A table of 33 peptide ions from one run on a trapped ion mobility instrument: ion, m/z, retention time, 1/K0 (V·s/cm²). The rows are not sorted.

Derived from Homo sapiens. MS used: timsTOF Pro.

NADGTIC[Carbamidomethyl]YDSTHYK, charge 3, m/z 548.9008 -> 1/K0 0.843, RT 29.9 min
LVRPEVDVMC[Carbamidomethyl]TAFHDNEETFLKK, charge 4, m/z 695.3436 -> 1/K0 0.957, RT 64.7 min
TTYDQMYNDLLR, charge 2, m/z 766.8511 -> 1/K0 1.023, RT 67.3 min
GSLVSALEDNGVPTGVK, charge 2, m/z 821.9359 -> 1/K0 1.092, RT 65.8 min
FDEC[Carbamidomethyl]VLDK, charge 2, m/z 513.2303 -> 1/K0 0.846, RT 39.9 min
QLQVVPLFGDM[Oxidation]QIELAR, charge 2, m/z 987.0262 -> 1/K0 1.196, RT 87.7 min
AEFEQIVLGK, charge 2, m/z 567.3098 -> 1/K0 0.902, RT 58.7 min
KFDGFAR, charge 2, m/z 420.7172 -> 1/K0 0.789, RT 22.4 min
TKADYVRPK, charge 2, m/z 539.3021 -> 1/K0 0.856, RT 0.8 min
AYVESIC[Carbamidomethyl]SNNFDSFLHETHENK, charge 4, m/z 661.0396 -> 1/K0 0.909, RT 61.5 min
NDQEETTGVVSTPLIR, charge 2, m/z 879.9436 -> 1/K0 1.074, RT 54.8 min
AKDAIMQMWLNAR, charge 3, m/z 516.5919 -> 1/K0 0.814, RT 65.3 min
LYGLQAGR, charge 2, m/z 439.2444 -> 1/K0 0.812, RT 34.7 min
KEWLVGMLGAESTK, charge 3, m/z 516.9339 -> 1/K0 0.800, RT 61.5 min
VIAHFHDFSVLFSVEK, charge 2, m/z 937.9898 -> 1/K0 1.208, RT 72.0 min
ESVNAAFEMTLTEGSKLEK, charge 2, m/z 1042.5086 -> 1/K0 1.318, RT 67.6 min
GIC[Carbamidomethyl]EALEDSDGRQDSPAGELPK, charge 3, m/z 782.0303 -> 1/K0 0.960, RT 52.4 min
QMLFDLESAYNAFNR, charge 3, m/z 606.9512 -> 1/K0 0.900, RT 91.1 min
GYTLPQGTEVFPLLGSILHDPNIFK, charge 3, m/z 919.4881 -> 1/K0 0.995, RT 106.9 min
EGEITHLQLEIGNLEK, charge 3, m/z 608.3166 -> 1/K0 0.842, RT 67.2 min
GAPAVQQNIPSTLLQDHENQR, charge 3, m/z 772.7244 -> 1/K0 1.008, RT 52.5 min
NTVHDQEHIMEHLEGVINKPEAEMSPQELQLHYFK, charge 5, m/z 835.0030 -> 1/K0 1.062, RT 73.4 min
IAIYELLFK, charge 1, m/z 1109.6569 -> 1/K0 1.257, RT 91.1 min
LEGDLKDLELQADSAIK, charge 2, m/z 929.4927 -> 1/K0 1.172, RT 66.6 min
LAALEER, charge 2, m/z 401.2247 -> 1/K0 0.791, RT 26.0 min
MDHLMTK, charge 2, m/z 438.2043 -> 1/K0 0.795, RT 15.6 min
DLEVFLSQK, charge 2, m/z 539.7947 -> 1/K0 0.888, RT 63.3 min
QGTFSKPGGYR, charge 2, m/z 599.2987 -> 1/K0 0.890, RT 20.0 min
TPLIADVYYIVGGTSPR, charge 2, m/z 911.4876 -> 1/K0 1.116, RT 92.8 min
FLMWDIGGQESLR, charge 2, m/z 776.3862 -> 1/K0 1.025, RT 82.5 min
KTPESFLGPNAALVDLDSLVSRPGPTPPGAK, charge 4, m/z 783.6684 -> 1/K0 1.023, RT 86.0 min
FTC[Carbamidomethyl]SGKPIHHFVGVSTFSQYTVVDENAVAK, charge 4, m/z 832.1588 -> 1/K0 1.070, RT 58.0 min
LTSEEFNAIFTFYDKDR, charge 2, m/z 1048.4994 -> 1/K0 1.251, RT 82.2 min